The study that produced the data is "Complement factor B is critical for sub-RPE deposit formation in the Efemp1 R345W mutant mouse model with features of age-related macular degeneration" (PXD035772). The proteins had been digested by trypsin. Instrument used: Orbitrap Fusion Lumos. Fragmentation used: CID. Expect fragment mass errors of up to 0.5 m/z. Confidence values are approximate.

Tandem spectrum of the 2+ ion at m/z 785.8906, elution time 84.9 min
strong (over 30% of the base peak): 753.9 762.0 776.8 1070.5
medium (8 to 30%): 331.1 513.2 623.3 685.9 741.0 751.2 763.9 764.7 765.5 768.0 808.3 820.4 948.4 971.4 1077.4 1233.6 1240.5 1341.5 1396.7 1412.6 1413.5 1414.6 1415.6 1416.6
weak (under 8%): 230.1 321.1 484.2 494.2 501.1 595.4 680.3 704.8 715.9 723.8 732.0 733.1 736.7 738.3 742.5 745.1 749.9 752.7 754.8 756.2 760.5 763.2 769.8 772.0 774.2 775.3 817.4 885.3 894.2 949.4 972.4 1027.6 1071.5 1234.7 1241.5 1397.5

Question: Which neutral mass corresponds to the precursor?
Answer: The value is 1569.767 Da, the product of (m/z − 1.00728) and 2.

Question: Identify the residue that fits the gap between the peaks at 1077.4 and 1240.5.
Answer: Gap: 163.1 | Match: tyrosine (Y) | Residue mass: 163.1

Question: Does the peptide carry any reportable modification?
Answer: Yes: a TMT 6/10/11-plex tag on the N-terminus.

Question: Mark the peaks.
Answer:
321.1	y2-NH3+
331.1	b1+
484.2	y3-NH3+
494.2	b2+
501.1	y3+
595.4	a3+
623.3	b3+
751.2	b4+
776.8	prec-H2O++
808.3	b5+
820.4	y6+
948.4	y7+
949.4	y7+ iso1
971.4	b6+
972.4	b6+ iso1
1070.5	b7+
1071.5	b7+ iso1
1077.4	y8+
1233.6	b8+
1234.7	b8+ iso1
1240.5	y9+
1241.5	y9+ iso1
1396.7	b9+
1397.5	b9+ iso1

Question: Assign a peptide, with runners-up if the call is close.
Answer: [TMT6plex]-TYEQGYVYYR (very strong)

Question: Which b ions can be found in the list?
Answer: b1, b2, b3, b4, b5, b6, b7, b8 and b9.

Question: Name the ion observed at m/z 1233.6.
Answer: Ion b8+ is the peak at m/z 1233.6: the first 8 residues (TYEQGYVY), charge 1+.

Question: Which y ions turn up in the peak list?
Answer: y3, y6, y7, y8 and y9.

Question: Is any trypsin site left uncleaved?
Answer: It has none.